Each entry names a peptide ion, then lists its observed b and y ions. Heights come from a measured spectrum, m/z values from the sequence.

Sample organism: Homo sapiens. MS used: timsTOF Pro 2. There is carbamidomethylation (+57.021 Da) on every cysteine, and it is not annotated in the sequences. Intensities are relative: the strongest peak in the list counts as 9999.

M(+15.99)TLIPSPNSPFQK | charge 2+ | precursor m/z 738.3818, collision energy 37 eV
> 1114.589		3193 = y(10)
> 1001.505		5497 = y(9)
> 817.420		3979 = y(7)
> 475.258		9789 = b(4)
> 362.174		9999 = b(3)
> 249.090		7538 = b(2)

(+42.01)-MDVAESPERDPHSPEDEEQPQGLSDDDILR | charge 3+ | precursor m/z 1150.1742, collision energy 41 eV
> 1531.184		8163 = y(27)²⁺
> 1228.617		7416 = y(11)
> 1172.489		6733 = b(10)
> 1110.953		5712 = b(19)²⁺
> 833.400		9999 = y(7)
> 747.320		8842 = b(13)²⁺
> 631.341		6122 = y(5)

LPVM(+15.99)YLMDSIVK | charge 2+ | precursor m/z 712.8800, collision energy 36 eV
> 1214.616		4528 = y(10)
> 1115.547		3291 = y(9)
> 968.512		2820 = y(8)
> 805.449		5810 = y(7)
> 733.395		8803 = b(6)
> 692.365		7607 = y(6)
> 620.311		5898 = b(5)
> 561.324		3759 = y(5)
> 457.248		9999 = b(4)
> 446.297		6708 = y(4)
> 310.213		5942 = b(3)
> 246.181		4231 = y(2)

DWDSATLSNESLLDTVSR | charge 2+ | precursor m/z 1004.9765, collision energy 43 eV
> 1434.743		4755 = y(13)
> 1319.575		5102 = b(12)
> 1220.612		3635 = y(11)
> 1133.580		6083 = y(10)
> 1119.459		4965 = b(10)
> 803.462		6083 = y(7)
> 789.341		9999 = b(7)
> 690.378		5732 = y(6)
> 676.257		7060 = b(6)
> 577.294		4265 = y(5)
> 462.267		6435 = y(4)
> 417.140		8813 = b(3)

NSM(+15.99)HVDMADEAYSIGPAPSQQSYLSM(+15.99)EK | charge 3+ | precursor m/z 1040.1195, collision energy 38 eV
> 1637.657		458 = b(15)
> 1580.636		1236 = b(14)
> 1538.716		1020 = y(14)
> 1481.694		1089 = y(13)
> 1467.552		631 = b(13)
> 1385.620		1357 = y(25)²⁺
> 1380.520		674 = b(12)
> 1313.604		2109 = y(11)
> 1305.068		1106 = b(24)²⁺
> 1248.526		778 = b(23)²⁺
> 1217.456		985 = b(11)
> 1216.551		665 = y(10)
> 1166.994		899 = b(22)²⁺
> 1146.419		890 = b(10)
> 1129.519		726 = y(9)
> 1123.478		1020 = b(21)²⁺
> 1109.004		994 = y(20)²⁺
> 1059.449		1254 = b(20)²⁺
> 1017.376		1106 = b(9)
> 1001.461		812 = y(8)
> 995.419		2152 = b(19)²⁺
> 951.904		1271 = b(18)²⁺
> 951.451		821 = y(17)²⁺
> 903.377		2817 = b(17)²⁺
> 902.349		925 = b(8)
> 873.402		1771 = y(7)
> 869.919		1659 = y(16)²⁺
> 831.312		2065 = b(7)
> 826.403		3457 = y(15)²⁺
> 819.332		4001 = b(15)²⁺
> 790.821		1409 = b(14)²⁺
> 786.370		1020 = y(6)
> 769.861		9999 = y(14)²⁺
> 741.351		3838 = y(13)²⁺
> 734.279		2895 = b(13)²⁺
> 700.272		2048 = b(6)
> 690.763		2342 = b(12)²⁺
> 657.306		4028 = y(11)²⁺
> 623.307		2023 = y(5)
> 609.232		2438 = b(11)²⁺
> 585.245		760 = b(5)
> 573.713		1512 = b(10)²⁺
> 510.223		2739 = y(4)
> 509.192		1330 = b(9)²⁺
> 486.177		1055 = b(4)
> 423.191		821 = y(3)
> 276.155		1504 = y(2)

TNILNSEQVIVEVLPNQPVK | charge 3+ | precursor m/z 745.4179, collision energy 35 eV
> 1439.774		2307 = b(13)
> 1340.706		285 = b(12)
> 1235.736		1567 = y(11)
> 1122.652		3391 = y(10)
> 1112.595		940 = b(10)
> 1023.583		2392 = y(9)
> 999.511		5527 = b(9)
> 900.442		3674 = b(8)
> 894.541		2364 = y(8)
> 796.456		3049 = y(14)²⁺
> 795.472		3247 = y(7)
> 682.388		9999 = y(6)
> 643.341		4443 = b(6)
> 585.336		2080 = y(5)
> 556.309		4045 = b(5)
> 512.295		4472 = y(9)²⁺
> 471.293		1709 = y(4)
> 442.266		2820 = b(4)
> 398.240		4472 = y(7)²⁺
> 343.234		6039 = y(3)
> 329.182		5327 = b(3)

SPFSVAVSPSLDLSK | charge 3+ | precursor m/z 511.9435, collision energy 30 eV
> 846.457		2245 = y(8)
> 759.425		9130 = y(7)
> 688.366		5205 = b(7)
> 662.372		5151 = y(6)
> 589.298		9999 = b(6)
> 575.340		4592 = y(5)
> 518.261		4794 = b(5)
> 462.256		8725 = y(4)
> 419.193		7040 = b(4)
> 380.216		4489 = y(7)²⁺
> 332.160		1683 = b(3)

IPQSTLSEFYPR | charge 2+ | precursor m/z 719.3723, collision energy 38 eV
> 1227.600		4663 = y(10)
> 1099.542		9525 = y(9)
> 1012.510		3513 = y(8)
> 798.378		6484 = y(6)
> 582.303		7294 = y(4)
> 272.172		9999 = y(2)

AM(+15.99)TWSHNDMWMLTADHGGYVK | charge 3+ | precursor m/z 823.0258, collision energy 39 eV
> 1276.487		4338 = b(10)
> 1191.583		1033 = y(11)
> 1160.982		5039 = b(20)²⁺
> 1124.999		4338 = y(19)²⁺
> 1090.408		3347 = b(9)
> 1074.475		3967 = y(18)²⁺
> 1060.542		5082 = y(10)
> 1029.916		4255 = b(18)²⁺
> 981.435		7026 = y(17)²⁺
> 959.368		6899 = b(8)
> 947.458		4792 = y(9)
> 869.390		4917 = y(15)²⁺
> 846.410		3430 = y(8)
> 844.341		9999 = b(7)
> 812.368		3676 = y(14)²⁺
> 775.373		5659 = y(7)
> 730.298		4338 = b(6)
> 704.268		5659 = b(11)²⁺
> 660.346		5454 = y(6)
> 638.747		6899 = b(10)²⁺
> 596.295		5454 = y(11)²⁺
> 530.775		7026 = y(10)²⁺
> 523.287		4751 = y(5)
> 506.207		5991 = b(4)
> 480.187		7231 = b(8)²⁺
> 474.233		6777 = y(9)²⁺
> 320.127		6982 = b(3)